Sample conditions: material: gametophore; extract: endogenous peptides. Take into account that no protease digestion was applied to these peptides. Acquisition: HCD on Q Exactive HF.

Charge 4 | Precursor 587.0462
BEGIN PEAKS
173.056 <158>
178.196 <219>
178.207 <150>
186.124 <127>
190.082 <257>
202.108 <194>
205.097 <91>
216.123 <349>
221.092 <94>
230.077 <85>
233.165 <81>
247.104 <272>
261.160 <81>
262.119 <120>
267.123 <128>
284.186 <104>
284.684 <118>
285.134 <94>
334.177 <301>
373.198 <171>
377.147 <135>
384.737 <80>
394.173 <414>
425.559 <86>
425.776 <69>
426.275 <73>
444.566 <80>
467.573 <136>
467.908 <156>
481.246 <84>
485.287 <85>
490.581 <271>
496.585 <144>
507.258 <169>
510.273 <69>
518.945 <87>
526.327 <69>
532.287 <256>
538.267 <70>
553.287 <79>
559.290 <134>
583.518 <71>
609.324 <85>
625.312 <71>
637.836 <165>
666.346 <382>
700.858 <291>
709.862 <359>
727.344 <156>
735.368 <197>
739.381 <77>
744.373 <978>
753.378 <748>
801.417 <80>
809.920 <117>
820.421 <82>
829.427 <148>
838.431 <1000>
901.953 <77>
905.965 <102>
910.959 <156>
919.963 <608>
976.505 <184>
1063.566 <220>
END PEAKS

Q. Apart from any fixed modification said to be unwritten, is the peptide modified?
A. No.

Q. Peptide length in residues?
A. Its length is 24 residues.

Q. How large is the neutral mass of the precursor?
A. That works out to 2344.156 Da: (m/z − 1.00728) × 4.

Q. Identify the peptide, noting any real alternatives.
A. DRPSTKVHAAPGGGSSLGYLFGGN
Conf.: high
Could also be: none close

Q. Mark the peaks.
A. 173.056: y2-NH3, 190.082: y2, 205.097: internal FG, 221.092: internal GY, 230.077: y3-NH3, 233.165: internal LF-CO, 247.104: y3, 261.160: internal LF, 262.119: internal FGG, 334.177: b6-H2O++, 377.147: y4-NH3, 394.173: y4, 425.559: b13+++, 444.566: b14+++, 481.246: internal GYLF, 507.258: y5, 532.287: b10++, 559.290: b18+++, 609.324: b12++, 637.836: b13++, 666.346: b14++, 700.858: b15-H2O++, 709.862: b15++, 727.344: y7, 744.373: b16-H2O++, 753.378: b16++, 809.920: b17++, 829.427: b18-H2O++, 838.431: b18++, 910.959: b19-H2O++, 919.963: b19++, 976.505: b20++, 1063.566: b10

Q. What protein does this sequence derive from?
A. Uncharacterized protein (LOC112295435, A0A7I4BIY4), residues 220 to 243.